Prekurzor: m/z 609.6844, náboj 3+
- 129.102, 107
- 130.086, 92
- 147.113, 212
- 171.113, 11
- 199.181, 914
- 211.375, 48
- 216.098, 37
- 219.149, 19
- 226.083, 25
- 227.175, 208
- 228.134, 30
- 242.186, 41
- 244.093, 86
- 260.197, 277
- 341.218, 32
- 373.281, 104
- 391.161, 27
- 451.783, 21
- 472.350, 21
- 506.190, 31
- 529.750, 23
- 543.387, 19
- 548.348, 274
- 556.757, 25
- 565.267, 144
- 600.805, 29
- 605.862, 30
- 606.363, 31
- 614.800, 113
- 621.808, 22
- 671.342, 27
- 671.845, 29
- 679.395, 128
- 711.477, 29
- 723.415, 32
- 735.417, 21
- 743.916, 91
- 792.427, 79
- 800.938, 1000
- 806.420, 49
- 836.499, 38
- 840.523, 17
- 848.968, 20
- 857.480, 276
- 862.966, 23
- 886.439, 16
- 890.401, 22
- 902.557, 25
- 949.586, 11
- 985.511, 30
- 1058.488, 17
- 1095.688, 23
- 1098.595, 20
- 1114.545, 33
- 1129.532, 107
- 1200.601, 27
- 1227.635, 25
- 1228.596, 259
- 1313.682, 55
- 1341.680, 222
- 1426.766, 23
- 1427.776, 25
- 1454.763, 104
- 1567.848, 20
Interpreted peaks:
147.113	y1 +K
260.197	y2 +L
373.281	y3 +I
472.350	y4 +V
543.387	y5 +A
711.477	y7 +PA
840.523	y8 +E
1095.688	y10 +VR
548.348	y10++
605.862	y11++ +D
679.395	y12++ +F
743.916	y13++ +E
800.938	y14++ +N
857.480	y15++ +I
227.175	b2 +II
341.218	b3 +N
1454.763	b13
1567.848	b14 +I
129.102	y1-H2O
130.086	y1-NH3
242.186	y2-H2O
792.427	y14-NH3++
848.968	y15-NH3++
199.181	a2
1426.766	a13
171.113	internal AV
216.098	internal NE-CO
226.083	internal NE-H2O
228.134	internal IN
244.093	internal NE
391.161	internal NEF
506.190	internal NEFD
606.363	y11++ isotope
1427.776	a13 isotope
Putative peptide: IINEFDVREPAAVILK (confidence 0.99)
Elemental formula: C84H139N21O24; Theoretical neutral mass: 1826.0302 Da; Mass error: +0.6 ppm; Intensity explained: 74%; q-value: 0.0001; Organism: Synechocystis sp.; Precursor neutral mass: 1826.031 Da; Order taken from the database: V7-R8, P10-A11

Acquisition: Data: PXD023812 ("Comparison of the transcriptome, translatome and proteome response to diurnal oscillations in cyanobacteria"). The sample under study is from Synechocystis sp. PCC 6803 substr. GT-I. Sample conditions: strain: PCC 6803 substrain GT-I; material: cells; medium: BG-11; setting: turbidostat photobioreactor, artificial day-night light regime, 7% CO2. The peptides result from digestion with trypsin. MS/MS on Q Exactive HF, fragmentation by HCD.